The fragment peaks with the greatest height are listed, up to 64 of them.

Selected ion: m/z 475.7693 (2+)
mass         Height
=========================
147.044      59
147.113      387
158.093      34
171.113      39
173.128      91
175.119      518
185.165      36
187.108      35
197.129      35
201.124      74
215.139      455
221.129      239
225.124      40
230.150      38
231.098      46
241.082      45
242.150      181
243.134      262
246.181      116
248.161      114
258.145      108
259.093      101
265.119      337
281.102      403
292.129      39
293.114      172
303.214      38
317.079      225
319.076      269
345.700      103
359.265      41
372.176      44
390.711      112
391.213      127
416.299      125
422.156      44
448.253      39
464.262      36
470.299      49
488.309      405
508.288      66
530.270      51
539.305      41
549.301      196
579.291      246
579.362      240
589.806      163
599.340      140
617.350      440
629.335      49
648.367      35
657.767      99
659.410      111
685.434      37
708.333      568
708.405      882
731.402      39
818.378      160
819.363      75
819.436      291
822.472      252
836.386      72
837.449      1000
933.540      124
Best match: IEEYLKR
How sure: high
PTMs: none; Chemical formula: C43H71N11O13; Precursor error: +0.8 ppm; Bond coverage: 6 of 6; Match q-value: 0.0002; Taxon: Mus musculus; Neutral mass: 949.524 Da
Labelled peaks: 175.12 (y1), 303.21 (y2), 416.30 (y3), 579.36 (y4), 708.41 (y5), 837.45 (y6), 243.13 (b2), 372.18 (b3), 158.09 (y1-NH3), 345.70 (y5-H2O^2+), 819.44 (y6-H2O), 225.12 (b2-H2O), 215.14 (a2), 422.16 (internal EEY)

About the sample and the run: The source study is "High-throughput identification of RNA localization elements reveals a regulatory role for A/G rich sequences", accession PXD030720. The sample was sourced from Mus musculus. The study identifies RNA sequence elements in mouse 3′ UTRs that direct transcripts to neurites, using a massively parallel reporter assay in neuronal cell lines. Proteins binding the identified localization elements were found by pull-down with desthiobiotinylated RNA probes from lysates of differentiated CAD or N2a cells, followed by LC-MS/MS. Sample conditions: material: RNA pull-down eluate from differentiated neuronal cell lysate; extract: desthiobiotinylated RNA affinity purification. Protease: trypsin. Note that the instrument was Q Exactive HF. The software merged each recognised isotope cluster into one peak at charge 1.